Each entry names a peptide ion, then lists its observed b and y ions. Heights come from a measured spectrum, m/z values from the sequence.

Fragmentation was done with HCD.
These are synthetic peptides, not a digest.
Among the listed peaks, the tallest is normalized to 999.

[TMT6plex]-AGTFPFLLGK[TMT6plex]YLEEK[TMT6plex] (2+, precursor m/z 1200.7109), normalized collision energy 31
(1942.145 | 90) [y12+]
(1896.104 | 70) [b13+]
(1795.077 | 500) [y11+]
(1550.956 | 160) [y9+]
(1490.914 | 130) [b10+]
(1437.872 | 300) [y8+]
(1324.788 | 619) [y7+]
(1267.766 | 90) [y6+]
(1133.656 | 90) [b9+]
(1076.634 | 490) [b8+]
(1050.611 | 390) [y14++]
(1022.100 | 130) [y13++]
(1013.077 | 290) [b14++]
(971.576 | 330) [y12++]
(963.550 | 400) [b7+]
(948.555 | 230) [b13++]
(910.508 | 280) [y5+]
(898.042 | 629) [y11++]
(884.034 | 100) [b12++]
(850.466 | 270) [b6+]
(827.492 | 80) [b11++]
(747.445 | 160) [y4+]
(634.361 | 210) [y3+]
(606.345 | 999) [b4+]
(505.318 | 290) [y2+]
(459.276 | 380) [b3+]
(376.276 | 519) [y1+]
(358.229 | 120) [b2+]
(301.207 | 220) [b1+]

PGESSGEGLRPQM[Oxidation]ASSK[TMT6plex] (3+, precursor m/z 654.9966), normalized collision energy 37
(993.524 | 91) [y7+]
(970.459 | 54) [b10+]
(933.465 | 672) [y16++]
(904.954 | 327) [y15++]
(840.433 | 599) [y14++]
(796.917 | 454) [y13++]
(753.401 | 436) [y12++]
(724.890 | 91) [y11++]
(660.369 | 490) [y10++]
(621.377 | 200) [y4+]
(575.316 | 73) [y8++]
(550.340 | 236) [y3+]
(497.265 | 54) [y7++]
(485.733 | 73) [b10++]
(463.308 | 164) [y2+]
(458.188 | 54) [b5+]
(376.276 | 127) [y1+]
(371.156 | 291) [b4+]
(284.124 | 890) [b3+]
(155.081 | 999) [b2+]

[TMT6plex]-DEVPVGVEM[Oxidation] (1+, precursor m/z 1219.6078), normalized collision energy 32
(1054.562 | 140) [b8+]
(925.519 | 200) [b7+]
(826.451 | 250) [b6+]
(769.429 | 260) [b5+]
(746.375 | 10) [y7+]
(670.361 | 150) [b4+]
(647.307 | 180) [y6+]
(573.308 | 999) [b3+]
(550.254 | 10) [y5+]
(474.240 | 689) [b2+]
(451.186 | 20) [y4+]
(345.197 | 110) [b1+]
(295.096 | 20) [y2+]
(166.053 | 10) [y1+]

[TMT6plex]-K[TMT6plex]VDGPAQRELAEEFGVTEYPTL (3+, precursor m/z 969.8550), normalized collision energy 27
(1289.681 | 310) [b19++]
(1208.150 | 330) [b18++]
(1143.628 | 60) [b17++]
(1093.104 | 130) [b16++]
(1043.570 | 80) [b15++]
(1015.060 | 50) [b14++]
(941.525 | 50) [b13++]
(877.004 | 40) [b12++]
(812.483 | 30) [b11++]
(801.523 | 180) [b3+]
(776.964 | 20) [b10++]
(723.356 | 20) [y6+]
(720.422 | 20) [b9++]
(587.428 | 10) [b1+]
(493.266 | 180) [y4+]
(401.265 | 180) [b3++]
(330.202 | 999) [y3+]
(233.150 | 110) [y2+]

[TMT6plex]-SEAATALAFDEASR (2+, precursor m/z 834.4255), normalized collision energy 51
(944.525 | 20) [b8+]
(873.488 | 60) [b7+]
(795.363 | 10) [y7+]
(760.404 | 290) [b6+]
(724.326 | 10) [y6+]
(689.367 | 410) [b5+]
(588.319 | 480) [b4+]
(577.258 | 30) [y5+]
(517.282 | 569) [b3+]
(462.231 | 460) [y4+]
(446.245 | 889) [b2+]
(333.188 | 390) [y3+]
(317.202 | 619) [b1+]
(262.151 | 190) [y2+]
(175.119 | 999) [y1+]

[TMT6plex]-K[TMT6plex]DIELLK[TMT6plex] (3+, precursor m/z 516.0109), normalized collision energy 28
(844.570 | 130) [y5+]
(731.486 | 60) [y4+]
(602.444 | 80) [y3+]
(585.879 | 90) [b6++]
(529.337 | 200) [b5++]
(489.360 | 90) [y2+]
(472.794 | 310) [b4++]
(408.273 | 170) [b3++]
(376.276 | 80) [y1+]
(351.731 | 999) [b2++]
(294.218 | 50) [b1++]

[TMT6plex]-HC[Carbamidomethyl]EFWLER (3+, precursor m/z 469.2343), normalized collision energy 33
(1039.467 | 20) [y7+]
(989.450 | 10) [b5+]
(879.436 | 100) [y6+]
(803.371 | 210) [b4+]
(750.393 | 509) [y5+]
(656.302 | 480) [b3+]
(603.325 | 999) [y4+]
(551.771 | 20) [b6++]
(527.260 | 250) [b2+]
(495.229 | 40) [b5++]
(417.246 | 899) [y3+]
(402.189 | 160) [b4++]
(375.700 | 10) [y5++]
(367.229 | 949) [b1+]
(328.655 | 769) [b3++]
(304.162 | 270) [y2+]
(302.166 | 20) [y4++]
(264.134 | 460) [b2++]
(209.126 | 10) [y3++]
(184.118 | 140) [b1++]
(175.119 | 460) [y1+]

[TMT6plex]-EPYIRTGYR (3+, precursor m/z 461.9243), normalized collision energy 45
(1025.553 | 30) [y8+]
(732.413 | 40) [b4+]
(652.353 | 10) [y5+]
(619.329 | 310) [b3+]
(523.795 | 20) [b7++]
(513.280 | 260) [y8++]
(496.251 | 290) [y4+]
(495.285 | 20) [b6++]
(464.754 | 30) [y7++]
(456.266 | 460) [b2+]
(444.761 | 40) [b5++]
(395.204 | 150) [y3+]
(383.222 | 20) [y6++]
(359.213 | 999) [b1+]
(338.182 | 50) [y2+]
(326.680 | 20) [y5++]
(175.119 | 500) [y1+]

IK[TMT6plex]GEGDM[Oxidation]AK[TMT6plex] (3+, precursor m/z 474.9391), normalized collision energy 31
(952.461 | 10) [y7+]
(829.462 | 210) [b6+]
(766.397 | 140) [y5+]
(714.435 | 150) [b5+]
(709.375 | 60) [y4+]
(657.413 | 300) [b4+]
(655.363 | 100) [y8++]
(594.348 | 200) [y3+]
(528.371 | 120) [b3+]
(524.271 | 20) [b8++]
(488.752 | 40) [b7++]
(476.734 | 30) [y7++]
(471.349 | 280) [b2+]
(447.313 | 999) [y2+]
(415.234 | 130) [b6++]
(383.702 | 40) [y5++]
(376.276 | 879) [y1+]
(357.721 | 10) [b5++]
(355.191 | 60) [y4++]
(329.210 | 30) [b4++]
(297.678 | 200) [y3++]
(264.689 | 30) [b3++]
(236.178 | 40) [b2++]

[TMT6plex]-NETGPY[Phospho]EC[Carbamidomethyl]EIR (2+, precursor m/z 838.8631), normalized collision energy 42
(1260.481 | 30) [b8+]
(1204.470 | 90) [y9+]
(1103.423 | 150) [y8+]
(1100.450 | 90) [b7+]
(1046.401 | 90) [y7+]
(971.407 | 80) [b6+]
(728.378 | 50) [b5+]
(706.319 | 80) [y5+]
(631.325 | 649) [b4+]
(577.276 | 350) [y4+]
(574.303 | 410) [b3+]
(552.215 | 10) [y8++]
(523.704 | 30) [y7++]
(473.256 | 689) [b2+]
(417.246 | 120) [y3+]
(344.213 | 669) [b1+]
(288.203 | 939) [y2+]
(175.119 | 999) [y1+]

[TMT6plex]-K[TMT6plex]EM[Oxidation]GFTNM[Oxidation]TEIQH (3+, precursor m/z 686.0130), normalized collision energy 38
(830.410 | 50) [b10++]
(765.888 | 40) [b9++]
(715.365 | 40) [b8++]
(641.847 | 200) [b7++]
(587.428 | 20) [b1+]
(584.825 | 60) [b6++]
(534.302 | 50) [b5++]
(526.262 | 10) [y4+]
(460.767 | 30) [b4++]
(432.257 | 10) [b3++]
(397.219 | 40) [y3+]
(358.739 | 60) [b2++]
(294.218 | 20) [b1++]
(284.135 | 70) [y2+]
(156.077 | 999) [y1+]

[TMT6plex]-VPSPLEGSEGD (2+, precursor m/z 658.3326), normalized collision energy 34
(996.556 | 130) [b8+]
(909.524 | 380) [b7+]
(852.503 | 619) [b6+]
(723.460 | 939) [b5+]
(513.323 | 869) [b3+]
(329.239 | 999) [b1+]
(320.109 | 90) [y3+]
(191.066 | 190) [y2+]
(134.045 | 330) [y1+]

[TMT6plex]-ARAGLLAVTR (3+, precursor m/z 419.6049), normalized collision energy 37
(882.572 | 220) [b7+]
(811.535 | 110) [b6+]
(800.499 | 230) [y8+]
(729.462 | 200) [y7+]
(698.451 | 100) [b5+]
(672.440 | 90) [y6+]
(585.367 | 50) [b4+]
(559.356 | 519) [y5+]
(528.346 | 40) [b3+]
(491.324 | 170) [b8++]
(446.272 | 839) [y4+]
(441.790 | 609) [b7++]
(406.271 | 380) [b6++]
(375.235 | 270) [y3+]
(349.729 | 80) [b5++]
(301.207 | 80) [b1+]
(293.187 | 70) [b4++]
(276.167 | 130) [y2+]
(229.158 | 150) [b2++]
(175.119 | 999) [y1+]

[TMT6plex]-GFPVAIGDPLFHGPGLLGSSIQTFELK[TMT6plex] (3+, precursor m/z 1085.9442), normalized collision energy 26
(1135.641 | 999) [y19++]
(986.551 | 666) [b8+]
(959.543 | 333) [b17++]
(957.038 | 166) [y16++]
(903.001 | 166) [b16++]
(888.509 | 333) [y15++]
(769.422 | 333) [b13++]
(740.911 | 166) [b12++]
(434.260 | 166) [b2+]